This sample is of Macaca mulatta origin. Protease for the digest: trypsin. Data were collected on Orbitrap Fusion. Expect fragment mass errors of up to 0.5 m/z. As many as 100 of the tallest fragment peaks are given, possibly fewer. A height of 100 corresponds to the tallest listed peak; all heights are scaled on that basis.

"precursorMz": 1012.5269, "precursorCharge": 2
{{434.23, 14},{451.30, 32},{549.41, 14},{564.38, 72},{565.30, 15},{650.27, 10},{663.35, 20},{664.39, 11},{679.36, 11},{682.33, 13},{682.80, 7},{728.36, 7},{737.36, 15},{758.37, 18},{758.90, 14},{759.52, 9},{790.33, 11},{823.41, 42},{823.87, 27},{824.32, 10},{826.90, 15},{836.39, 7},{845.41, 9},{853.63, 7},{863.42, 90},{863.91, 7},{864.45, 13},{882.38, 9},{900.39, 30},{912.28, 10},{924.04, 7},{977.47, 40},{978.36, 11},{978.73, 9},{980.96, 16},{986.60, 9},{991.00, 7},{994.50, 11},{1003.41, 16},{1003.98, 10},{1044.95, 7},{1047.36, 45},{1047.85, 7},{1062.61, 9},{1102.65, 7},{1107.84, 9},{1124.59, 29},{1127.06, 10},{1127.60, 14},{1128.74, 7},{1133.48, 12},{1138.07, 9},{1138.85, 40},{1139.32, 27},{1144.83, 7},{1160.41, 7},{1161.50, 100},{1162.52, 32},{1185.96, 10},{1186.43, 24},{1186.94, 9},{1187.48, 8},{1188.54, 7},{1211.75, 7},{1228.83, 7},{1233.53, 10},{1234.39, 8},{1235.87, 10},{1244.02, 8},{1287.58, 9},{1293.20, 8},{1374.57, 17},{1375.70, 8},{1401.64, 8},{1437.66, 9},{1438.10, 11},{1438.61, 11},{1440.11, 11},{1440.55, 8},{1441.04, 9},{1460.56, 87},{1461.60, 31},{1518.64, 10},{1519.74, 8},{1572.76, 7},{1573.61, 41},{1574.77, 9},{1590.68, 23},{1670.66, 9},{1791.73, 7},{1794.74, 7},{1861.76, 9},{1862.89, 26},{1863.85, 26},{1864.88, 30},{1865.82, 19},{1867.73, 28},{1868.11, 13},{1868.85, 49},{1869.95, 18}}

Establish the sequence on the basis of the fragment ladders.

The precursor m/z of 1012.5269 at charge 2+ translates to a neutral mass of 2023.039 Da.

The y ions, taken from the C-terminus, build up from water plus a proton (19.018):
y1 451.30: +432.28 = K(+304.21)
y2 564.38: +113.08 = L/I
y3 679.36: +114.98 = D
y5 863.42: +184.06 = a mass that would fit A + L/I, or P + S
y6 977.47: +114.05 = N
y7 1124.59: +147.12 = F
y8 1287.58: +162.99 = Y
y9 1374.57: +86.99 = S
y11 1590.68: +216.11 = a mass that would fit D + T, or E + S
Gap from the last y ion to MH+: 433.37 = E with the terminal +304.21

From the N-terminus, the b series, with one proton (1.007) as its origin:
b ion 650.27: +649.26 = unidentified residues
b ion 737.36: +87.09 = S
b ion 900.39: +163.03 = Y
b ion 1047.36: +146.97 = F
b ion 1161.50: +114.14 = N
b ion 1460.56: +299.06 = a mass that would fit L/I + W
b ion 1573.61: +113.05 = L/I
Interval from the last b ion to the full peptide (MH+ less H2O): 432.43 = K(+304.21)

What the steps support is [TMTpro]-E<gap 216.11>SYFN<gap 184.06>DLK[TMTpro]; they leave the rest open. L stands for leucine or isoleucine, which have the same mass.

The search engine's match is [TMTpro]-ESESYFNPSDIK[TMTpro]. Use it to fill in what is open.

216.11: SE, 216.075 by calculation
184.06: PS, 184.085 by calculation
Whole peptide: calculated 2023.040 Da, measured 2023.039.

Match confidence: 99%
Fragment assignments: b1 or y1-NH3 at 434.23; y1 at 451.30; y2 at 564.38; y2 13C at 565.30; b3 at 650.27; y3 at 679.36; b4 at 737.36; y5-H2O at 845.41; y5 at 863.42; b5-H2O at 882.38; b5 at 900.39; y6 at 977.47; y6 13C at 978.36; precursor-H2O^2 at 1003.41; b6 at 1047.36; y7 at 1124.59; a7 at 1133.48; b7 at 1161.50; b7 13C at 1162.52; y8 at 1287.58; y9 at 1374.57; y9 13C at 1375.70; b10 at 1460.56; b10 13C at 1461.60; y11-H2O at 1572.76; b11 at 1573.61; b11 13C at 1574.77; y11 at 1590.68